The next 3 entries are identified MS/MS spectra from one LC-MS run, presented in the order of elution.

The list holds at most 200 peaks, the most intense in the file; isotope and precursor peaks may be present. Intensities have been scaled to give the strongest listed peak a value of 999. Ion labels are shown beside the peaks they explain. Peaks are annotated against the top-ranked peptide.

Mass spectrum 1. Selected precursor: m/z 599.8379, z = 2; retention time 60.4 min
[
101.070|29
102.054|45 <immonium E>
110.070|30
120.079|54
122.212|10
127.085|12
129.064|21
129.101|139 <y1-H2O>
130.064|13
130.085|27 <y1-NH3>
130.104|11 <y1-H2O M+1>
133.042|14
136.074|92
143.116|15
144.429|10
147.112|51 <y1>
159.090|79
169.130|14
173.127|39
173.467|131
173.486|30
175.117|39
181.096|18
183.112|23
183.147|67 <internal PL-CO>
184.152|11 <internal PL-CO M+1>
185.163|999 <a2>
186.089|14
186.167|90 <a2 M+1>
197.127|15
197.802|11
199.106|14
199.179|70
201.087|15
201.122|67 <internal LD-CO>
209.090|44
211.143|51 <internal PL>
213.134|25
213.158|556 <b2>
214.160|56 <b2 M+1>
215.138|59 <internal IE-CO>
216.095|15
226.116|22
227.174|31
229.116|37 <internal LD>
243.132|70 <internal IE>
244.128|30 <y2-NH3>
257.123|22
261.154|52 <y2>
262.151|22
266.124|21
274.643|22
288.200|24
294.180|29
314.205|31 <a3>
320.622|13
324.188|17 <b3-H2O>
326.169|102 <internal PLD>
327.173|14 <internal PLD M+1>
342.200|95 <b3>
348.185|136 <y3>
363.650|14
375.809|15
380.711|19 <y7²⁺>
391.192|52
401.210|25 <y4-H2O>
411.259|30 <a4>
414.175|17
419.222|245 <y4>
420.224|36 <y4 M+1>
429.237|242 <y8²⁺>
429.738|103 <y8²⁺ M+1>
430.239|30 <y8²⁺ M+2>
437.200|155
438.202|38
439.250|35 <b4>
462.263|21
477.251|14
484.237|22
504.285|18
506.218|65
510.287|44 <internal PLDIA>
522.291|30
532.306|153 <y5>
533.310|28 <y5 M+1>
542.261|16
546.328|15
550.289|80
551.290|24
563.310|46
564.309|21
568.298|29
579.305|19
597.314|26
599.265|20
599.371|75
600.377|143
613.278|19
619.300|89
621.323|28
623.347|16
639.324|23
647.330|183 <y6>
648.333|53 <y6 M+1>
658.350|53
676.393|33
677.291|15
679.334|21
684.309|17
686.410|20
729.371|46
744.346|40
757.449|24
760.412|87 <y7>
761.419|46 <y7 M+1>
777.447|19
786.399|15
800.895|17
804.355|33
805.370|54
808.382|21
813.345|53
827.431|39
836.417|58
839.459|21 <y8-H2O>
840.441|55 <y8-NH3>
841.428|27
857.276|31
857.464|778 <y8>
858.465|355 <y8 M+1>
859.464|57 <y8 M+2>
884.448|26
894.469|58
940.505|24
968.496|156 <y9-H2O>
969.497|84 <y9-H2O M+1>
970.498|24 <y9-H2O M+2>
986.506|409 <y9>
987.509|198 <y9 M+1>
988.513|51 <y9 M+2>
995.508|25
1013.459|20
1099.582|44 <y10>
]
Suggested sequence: VIEPLDIASNK
Chance of being right: 0.99
Modifications: none | Monoisotopic mass: 1197.6605 Da

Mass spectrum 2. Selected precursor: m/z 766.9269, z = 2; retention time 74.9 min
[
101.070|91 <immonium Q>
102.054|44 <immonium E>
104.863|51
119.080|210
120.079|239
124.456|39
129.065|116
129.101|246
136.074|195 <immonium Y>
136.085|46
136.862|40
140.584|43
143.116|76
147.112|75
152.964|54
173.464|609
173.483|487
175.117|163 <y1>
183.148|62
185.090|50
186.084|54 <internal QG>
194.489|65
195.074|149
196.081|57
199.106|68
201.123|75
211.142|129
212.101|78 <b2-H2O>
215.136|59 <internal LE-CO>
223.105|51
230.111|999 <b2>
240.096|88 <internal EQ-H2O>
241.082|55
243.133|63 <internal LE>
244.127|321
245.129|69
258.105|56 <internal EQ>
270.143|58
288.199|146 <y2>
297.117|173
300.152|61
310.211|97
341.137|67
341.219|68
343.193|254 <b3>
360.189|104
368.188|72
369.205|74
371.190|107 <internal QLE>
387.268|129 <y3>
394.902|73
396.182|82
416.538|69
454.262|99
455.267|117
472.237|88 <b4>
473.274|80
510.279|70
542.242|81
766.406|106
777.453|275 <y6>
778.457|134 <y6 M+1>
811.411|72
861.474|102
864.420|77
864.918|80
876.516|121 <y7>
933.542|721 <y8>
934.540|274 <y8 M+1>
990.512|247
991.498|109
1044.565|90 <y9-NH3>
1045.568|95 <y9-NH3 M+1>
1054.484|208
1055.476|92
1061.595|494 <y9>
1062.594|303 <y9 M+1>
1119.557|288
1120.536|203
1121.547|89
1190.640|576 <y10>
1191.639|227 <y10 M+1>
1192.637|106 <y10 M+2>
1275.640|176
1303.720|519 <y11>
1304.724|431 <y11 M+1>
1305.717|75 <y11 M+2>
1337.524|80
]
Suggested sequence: TQLEQGVYNIVLR
Chance of being right: 0.99
Modifications: none | Monoisotopic mass: 1531.8358 Da

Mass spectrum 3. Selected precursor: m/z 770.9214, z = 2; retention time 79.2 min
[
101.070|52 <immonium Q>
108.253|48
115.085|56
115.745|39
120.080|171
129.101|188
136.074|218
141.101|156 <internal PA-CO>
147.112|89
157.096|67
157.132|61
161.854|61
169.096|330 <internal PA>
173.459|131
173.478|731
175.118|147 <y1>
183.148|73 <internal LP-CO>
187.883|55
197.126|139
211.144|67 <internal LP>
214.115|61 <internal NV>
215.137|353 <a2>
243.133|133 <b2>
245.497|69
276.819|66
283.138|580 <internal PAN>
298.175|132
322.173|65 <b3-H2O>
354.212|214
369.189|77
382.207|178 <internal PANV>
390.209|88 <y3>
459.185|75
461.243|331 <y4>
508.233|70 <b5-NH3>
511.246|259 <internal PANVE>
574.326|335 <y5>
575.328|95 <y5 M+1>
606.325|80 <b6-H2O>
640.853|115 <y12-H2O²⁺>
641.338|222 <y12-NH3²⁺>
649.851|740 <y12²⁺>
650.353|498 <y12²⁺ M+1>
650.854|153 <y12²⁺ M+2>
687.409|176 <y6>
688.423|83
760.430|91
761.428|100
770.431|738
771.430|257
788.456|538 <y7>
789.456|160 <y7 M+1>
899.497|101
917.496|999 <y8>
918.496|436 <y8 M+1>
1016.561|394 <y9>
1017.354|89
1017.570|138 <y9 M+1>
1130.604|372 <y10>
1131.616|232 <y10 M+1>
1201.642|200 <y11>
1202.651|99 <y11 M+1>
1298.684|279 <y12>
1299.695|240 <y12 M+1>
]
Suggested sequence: ELPANVETLLAQSR
Chance of being right: 0.99
Modifications: none | Monoisotopic mass: 1539.8257 Da

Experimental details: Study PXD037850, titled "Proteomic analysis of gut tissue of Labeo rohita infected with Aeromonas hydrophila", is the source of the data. Species of origin: Labeo rohita. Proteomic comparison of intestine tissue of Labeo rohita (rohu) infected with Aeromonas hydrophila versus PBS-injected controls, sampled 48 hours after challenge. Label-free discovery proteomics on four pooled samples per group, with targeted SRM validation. Sample details: material: intestine tissue; treatment: vehicle (PBS injection); time: 48 hours post infection. The protease here was trypsin. Instrument used: Orbitrap Fusion. Fragmentation used: HCD.